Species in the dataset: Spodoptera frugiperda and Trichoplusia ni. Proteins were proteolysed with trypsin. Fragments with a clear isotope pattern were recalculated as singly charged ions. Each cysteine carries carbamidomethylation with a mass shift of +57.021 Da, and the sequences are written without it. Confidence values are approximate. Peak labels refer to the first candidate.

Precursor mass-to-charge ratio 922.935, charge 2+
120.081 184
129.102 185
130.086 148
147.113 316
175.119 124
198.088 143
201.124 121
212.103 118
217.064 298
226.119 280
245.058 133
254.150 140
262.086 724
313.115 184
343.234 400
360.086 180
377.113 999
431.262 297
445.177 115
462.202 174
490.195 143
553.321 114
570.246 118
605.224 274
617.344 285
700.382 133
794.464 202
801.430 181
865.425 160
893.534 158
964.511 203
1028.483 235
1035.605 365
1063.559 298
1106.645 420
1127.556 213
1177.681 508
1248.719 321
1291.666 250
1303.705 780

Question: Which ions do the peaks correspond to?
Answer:
129.10 → y1-18
130.09 → y1-17
147.11 → y1
198.09 → b2-64
245.06 → b2-17
262.09 → b2
313.12 → b3-64
360.09 → b3-17
377.11 → b3
431.26 → y4
462.20 → a4
490.20 → b4
605.22 → b5
617.34 → y5
700.38 → y6-64
801.43 → y7-64
865.43 → y7
1028.48 → y8
1063.56 → y9-64
1127.56 → y9
1291.67 → y11-64

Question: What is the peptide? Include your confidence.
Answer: M[Oxidation]NDIDIVYTM[Oxidation]WGNLK (0.99)

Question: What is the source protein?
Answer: Coiled-coil domain-containing protein 25 (SFRICE_000743, A0A2H1WDB8, Spodoptera frugiperda), residues 84 to 98; number of other genes with the same peptide: 1.

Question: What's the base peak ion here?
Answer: m/z 377.113 corresponds to b3, i.e. the first 3 residues (MND), charge 1+.

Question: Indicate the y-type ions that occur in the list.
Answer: y1, y4, y5, y7, y8 and y9.

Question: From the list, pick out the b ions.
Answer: b2, b3, b4 and b5.